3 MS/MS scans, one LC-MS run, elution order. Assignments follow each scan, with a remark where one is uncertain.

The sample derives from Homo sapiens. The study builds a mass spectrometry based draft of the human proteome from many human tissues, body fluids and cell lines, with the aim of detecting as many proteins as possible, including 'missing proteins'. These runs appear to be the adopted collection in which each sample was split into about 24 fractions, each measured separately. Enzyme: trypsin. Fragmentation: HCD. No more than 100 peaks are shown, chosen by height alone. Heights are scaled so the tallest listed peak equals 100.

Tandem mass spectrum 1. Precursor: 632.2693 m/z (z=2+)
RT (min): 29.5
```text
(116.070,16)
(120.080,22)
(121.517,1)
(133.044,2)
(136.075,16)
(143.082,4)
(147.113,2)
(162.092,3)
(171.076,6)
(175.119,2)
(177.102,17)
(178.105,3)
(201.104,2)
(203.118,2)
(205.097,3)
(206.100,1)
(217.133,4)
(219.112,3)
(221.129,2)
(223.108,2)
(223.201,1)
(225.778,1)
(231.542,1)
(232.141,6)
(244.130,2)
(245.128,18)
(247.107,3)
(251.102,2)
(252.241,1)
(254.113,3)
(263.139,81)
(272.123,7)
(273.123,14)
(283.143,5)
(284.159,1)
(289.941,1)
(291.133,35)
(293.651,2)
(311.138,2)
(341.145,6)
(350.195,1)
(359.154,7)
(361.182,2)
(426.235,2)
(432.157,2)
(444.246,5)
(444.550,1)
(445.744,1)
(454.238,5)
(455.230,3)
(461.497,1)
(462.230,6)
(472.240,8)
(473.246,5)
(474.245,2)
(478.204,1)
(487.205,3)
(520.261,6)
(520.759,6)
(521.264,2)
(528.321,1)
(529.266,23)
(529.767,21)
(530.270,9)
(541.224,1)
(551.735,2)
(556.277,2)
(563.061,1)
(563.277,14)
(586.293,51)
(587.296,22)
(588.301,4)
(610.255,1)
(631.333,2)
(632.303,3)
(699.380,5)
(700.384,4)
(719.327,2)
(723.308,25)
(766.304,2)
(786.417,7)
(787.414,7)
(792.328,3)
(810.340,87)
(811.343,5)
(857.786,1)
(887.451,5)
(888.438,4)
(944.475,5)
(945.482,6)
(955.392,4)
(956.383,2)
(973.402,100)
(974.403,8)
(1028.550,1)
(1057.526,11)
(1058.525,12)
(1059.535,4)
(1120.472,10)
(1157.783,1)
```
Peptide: [Acetyl]-TFYSC[Carbamidomethyl]TTEGR
Estimated confidence: almost certain
Alternatives: none in contention
Taxon: Homo sapiens | Order taken from the database: none
Ion assignments: a1 116.070, imm. F 120.080, imm. C(cam) 133.044, imm. Y 136.075, y1 175.119, int YS-CO 223.108, y2 232.141, int YS 251.102, a2 263.139, b2-H2O 273.123, int FY-CO 283.143, b2 291.133, int FY 311.138, y3 361.182, y4 462.230, y8-H2O++ 478.204, y8++ 487.205, b4 541.224, y9-H2O++ 551.735, y5 563.277, y6 723.308, y7-H2O 792.328, y7 810.340, y7 13C 811.343, y8-H2O 955.392, y8-NH3 956.383, y8 973.402, y8 13C 974.403, y9 1120.472

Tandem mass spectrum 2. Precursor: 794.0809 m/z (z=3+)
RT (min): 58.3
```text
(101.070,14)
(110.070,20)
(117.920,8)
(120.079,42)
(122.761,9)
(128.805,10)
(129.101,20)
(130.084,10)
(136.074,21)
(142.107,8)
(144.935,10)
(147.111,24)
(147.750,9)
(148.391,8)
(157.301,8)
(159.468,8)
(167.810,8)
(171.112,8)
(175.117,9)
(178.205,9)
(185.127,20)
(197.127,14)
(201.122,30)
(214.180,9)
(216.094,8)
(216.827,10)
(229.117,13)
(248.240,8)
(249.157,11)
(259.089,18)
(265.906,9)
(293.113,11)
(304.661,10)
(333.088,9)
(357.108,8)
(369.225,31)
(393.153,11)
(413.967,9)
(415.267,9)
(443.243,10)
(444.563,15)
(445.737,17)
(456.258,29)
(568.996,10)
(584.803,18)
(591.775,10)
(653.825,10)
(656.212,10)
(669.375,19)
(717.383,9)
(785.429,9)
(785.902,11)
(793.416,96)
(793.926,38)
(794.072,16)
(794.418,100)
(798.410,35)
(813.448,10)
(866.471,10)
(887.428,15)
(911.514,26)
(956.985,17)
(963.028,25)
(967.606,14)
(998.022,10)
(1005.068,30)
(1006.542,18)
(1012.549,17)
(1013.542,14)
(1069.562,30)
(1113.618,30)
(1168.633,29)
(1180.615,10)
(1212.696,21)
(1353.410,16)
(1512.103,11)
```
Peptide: [Acetyl]-DTLTSRPAQGVVTTLENVSPPR
Estimated confidence: highly likely
Alternatives: none in contention
Taxon: Homo sapiens | Order taken from the database: D1-T2, L3-V11, V12-T13, T14-L15, N17-V18
Ion assignments: imm. Q 101.070, y1 175.117, b2 259.089, y3 369.225, y4 456.258, b11++ 584.803, y6 669.375, y7 798.410, b19-NH3++ 998.022, y9 1012.549

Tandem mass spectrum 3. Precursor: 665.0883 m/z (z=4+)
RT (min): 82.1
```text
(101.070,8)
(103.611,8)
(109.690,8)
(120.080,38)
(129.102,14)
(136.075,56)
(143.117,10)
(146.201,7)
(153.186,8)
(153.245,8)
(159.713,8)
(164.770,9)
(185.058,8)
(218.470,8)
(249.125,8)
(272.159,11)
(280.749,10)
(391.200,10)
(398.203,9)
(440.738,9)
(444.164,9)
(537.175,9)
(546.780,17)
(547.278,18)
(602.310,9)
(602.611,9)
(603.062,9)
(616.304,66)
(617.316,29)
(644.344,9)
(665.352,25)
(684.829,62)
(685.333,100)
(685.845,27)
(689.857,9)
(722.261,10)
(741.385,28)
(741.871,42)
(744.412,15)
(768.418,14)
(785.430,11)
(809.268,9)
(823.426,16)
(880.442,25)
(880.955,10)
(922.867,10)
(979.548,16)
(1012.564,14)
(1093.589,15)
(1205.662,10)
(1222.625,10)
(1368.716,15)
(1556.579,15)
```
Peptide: GGNTLTGLALNYIFEN[Deamidated]SFKPEAGSR
Estimated confidence: about even
Alternatives: GGNTLTGLALNYIFENSFKPEAGSR at M+1, less likely; GGNTLTGLALN[Deamidated]YIFENSFKPEAGSR, less likely
Taxon: Homo sapiens
Ion assignments, assuming the first: imm. F 120.080, imm. Y 136.075, int LNY 391.200, y10++ 547.278, y6 616.304, y12++ 685.333, y13++ 741.871, y7 744.412, b9 785.430, y15++ 880.442, b11 1012.564